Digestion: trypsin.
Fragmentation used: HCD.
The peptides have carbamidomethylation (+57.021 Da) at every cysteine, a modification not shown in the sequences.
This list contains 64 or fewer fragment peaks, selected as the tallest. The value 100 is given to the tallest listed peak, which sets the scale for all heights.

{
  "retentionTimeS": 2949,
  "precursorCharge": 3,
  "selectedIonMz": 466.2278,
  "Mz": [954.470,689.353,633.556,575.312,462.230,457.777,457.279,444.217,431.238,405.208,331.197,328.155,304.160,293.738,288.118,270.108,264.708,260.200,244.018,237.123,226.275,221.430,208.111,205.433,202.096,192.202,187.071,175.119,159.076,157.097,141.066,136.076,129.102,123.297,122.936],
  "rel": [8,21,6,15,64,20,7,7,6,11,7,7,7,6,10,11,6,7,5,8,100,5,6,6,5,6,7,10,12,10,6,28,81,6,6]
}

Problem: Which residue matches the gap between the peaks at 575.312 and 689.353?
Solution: Peak-to-peak difference 114.041; matches asparagine (N), residue mass 114.043.

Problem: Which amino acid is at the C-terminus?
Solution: R, arginine.

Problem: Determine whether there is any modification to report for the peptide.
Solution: No reportable modification.

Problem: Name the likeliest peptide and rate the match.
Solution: GVTGETYNIGTER
Confidence: 99%

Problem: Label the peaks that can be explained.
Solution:
ion	m/z
y1	175.119
y2	304.160
y3	405.208
y4	462.230
y5	575.312
y6	689.353
b2	157.097
b5	444.217
a2	129.102
int TG-H2O	141.066
int TG	159.076
int GE	187.071
int TGE-H2O	270.108
int TGE	288.118
Y immonium	136.076

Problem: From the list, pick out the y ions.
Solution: y1, y2, y3, y4, y5 and y6.